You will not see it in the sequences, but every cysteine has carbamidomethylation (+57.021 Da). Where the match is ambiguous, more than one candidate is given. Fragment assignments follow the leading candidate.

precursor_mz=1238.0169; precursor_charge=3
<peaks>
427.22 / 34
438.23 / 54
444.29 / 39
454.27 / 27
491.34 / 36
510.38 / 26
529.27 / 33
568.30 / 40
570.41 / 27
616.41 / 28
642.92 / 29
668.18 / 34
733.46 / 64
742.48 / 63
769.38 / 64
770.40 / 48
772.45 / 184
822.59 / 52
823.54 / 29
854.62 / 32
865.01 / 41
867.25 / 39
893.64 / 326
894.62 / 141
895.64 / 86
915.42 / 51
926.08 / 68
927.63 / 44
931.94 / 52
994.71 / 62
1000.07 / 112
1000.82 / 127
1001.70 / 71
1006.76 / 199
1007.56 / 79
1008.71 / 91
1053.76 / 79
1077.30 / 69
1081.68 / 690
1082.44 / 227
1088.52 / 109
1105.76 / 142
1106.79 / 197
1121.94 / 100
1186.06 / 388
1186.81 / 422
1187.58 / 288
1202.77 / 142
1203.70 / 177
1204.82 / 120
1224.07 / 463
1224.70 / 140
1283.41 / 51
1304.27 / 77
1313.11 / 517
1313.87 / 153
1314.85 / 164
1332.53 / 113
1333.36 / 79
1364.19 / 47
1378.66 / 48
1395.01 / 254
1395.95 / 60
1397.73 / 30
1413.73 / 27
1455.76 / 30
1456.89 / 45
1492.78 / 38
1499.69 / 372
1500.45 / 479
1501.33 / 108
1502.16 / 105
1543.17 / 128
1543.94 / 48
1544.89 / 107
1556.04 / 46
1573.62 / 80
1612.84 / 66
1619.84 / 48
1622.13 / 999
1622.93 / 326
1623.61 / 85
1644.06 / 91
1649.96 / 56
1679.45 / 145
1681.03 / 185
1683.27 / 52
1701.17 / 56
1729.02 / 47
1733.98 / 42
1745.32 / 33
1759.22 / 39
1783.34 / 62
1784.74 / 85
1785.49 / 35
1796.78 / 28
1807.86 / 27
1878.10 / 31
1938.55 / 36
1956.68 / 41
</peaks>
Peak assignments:
ion	m/z
y4	510.38
y8	893.64
y9 +L	1006.76
y10 +V	1105.76
y14	1543.17
y14++	772.45
y15 +T	1644.06
y15++	822.59
y18++ +KDI	1000.82
y20++ +LE	1121.94
y24++	1313.11
y27++ +PLY	1499.69
y27+++	1000.07
y29+++ +PF	1081.68
y32+++ +AQD	1186.06
b5	568.30
b9	1088.52
y12-H2O	1314.85
b4-NH3	454.27
b11-H2O	1224.70
y8 M+1	894.62
y9 M+1	1007.56
Best candidate: [Carbamyl]-LAQDPFPLYPGEVLEKDITPLQVVLPNTALHLK (very low)
Observed mass: 3711.029 Da

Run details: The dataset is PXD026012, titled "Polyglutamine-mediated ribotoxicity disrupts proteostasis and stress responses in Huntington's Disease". The study's record names Homo sapiens and Mus musculus. Sample conditions: method: CID, ion trap MS/MS peak list (MaxQuant). Protease used: trypsin. The fragment scans are low resolution (about ±0.5 m/z).